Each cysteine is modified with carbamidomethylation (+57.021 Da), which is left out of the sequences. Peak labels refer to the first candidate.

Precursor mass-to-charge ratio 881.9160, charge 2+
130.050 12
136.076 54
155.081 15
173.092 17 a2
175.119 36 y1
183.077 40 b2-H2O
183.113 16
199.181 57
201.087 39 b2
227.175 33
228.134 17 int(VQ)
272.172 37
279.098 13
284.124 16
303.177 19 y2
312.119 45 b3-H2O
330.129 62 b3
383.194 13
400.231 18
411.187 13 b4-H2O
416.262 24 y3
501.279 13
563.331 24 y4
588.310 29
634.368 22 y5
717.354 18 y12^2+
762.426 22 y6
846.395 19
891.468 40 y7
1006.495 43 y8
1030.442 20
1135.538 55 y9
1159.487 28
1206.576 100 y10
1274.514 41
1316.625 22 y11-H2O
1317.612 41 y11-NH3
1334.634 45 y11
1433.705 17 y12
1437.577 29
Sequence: EAEVQAEDEQAFLQR
Probability correct: 99%
Chemical formula: C74H115N21O29
Error: +0.3 ppm
Matched intensity: 62%
Backbone bonds with an ion: 13 of 14
Observed mass: 1761.817 Da
Stretches of unproven order: E1-A2

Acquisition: The study's record names Spodoptera frugiperda and Trichoplusia ni. Recorded for this sample: strain: Sf21; material: cells; extract: tryptic peptides, high pH reversed-phase prefractionated; method: MaxQuant Andromeda peak list, HCD FTMS. The protease here was trypsin. The software merged each recognised isotope cluster into one peak at charge 1.